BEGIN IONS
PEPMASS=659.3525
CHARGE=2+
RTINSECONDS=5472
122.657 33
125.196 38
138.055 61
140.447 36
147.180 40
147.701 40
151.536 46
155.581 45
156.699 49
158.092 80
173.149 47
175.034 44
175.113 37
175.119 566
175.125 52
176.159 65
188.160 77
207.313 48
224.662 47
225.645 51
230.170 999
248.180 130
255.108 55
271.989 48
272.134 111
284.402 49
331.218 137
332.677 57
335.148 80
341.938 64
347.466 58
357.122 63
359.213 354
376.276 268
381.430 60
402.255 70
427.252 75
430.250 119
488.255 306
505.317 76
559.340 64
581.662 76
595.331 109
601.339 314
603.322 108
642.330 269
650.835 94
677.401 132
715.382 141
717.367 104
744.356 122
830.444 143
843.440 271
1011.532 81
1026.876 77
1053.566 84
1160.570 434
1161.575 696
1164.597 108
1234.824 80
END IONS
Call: [TMT6plex]-EELNQSVNR
Est. probability: 0.99
Lower-ranked matches: none
Formula: C51[13C]4H93N16[15N]O20
Calculated mass: 1316.6887 Da
Mass error: +1.3 ppm
Share of listed intensity explained: 47%
Bonds covered: 6 of 8
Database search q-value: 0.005
From protein: Centriole and centriolar satellite protein OFD1 (OFD1, O75665)
Residues: 394-402
Order taken from the database: S6-N8
Peak identities: y_1 = 175.119; y_5 = 603.322; y_6 = 717.367; y_7 = 830.444; b_1 = 359.213; b_2 = 488.255; b_3 = 601.339; b_4 = 715.382; b_5 = 843.440; y_1-17 = 158.092; y_2-17 = 272.134; b_7-18 = 1011.532; a_1 = 331.218; parent-17^2 = 650.835; tag ion = 230.170

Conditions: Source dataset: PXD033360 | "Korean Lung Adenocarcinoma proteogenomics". Sample from Homo sapiens. The sample: material: lung tissue; clinical group: never-smoker lung adenocarcinoma without EGFR or ALK alteration; extract: tryptic peptides, high-pH reversed-phase fraction, global proteome; fraction: 11. Enzyme used for proteolysis: trypsin. Instrument: Q Exactive, HCD.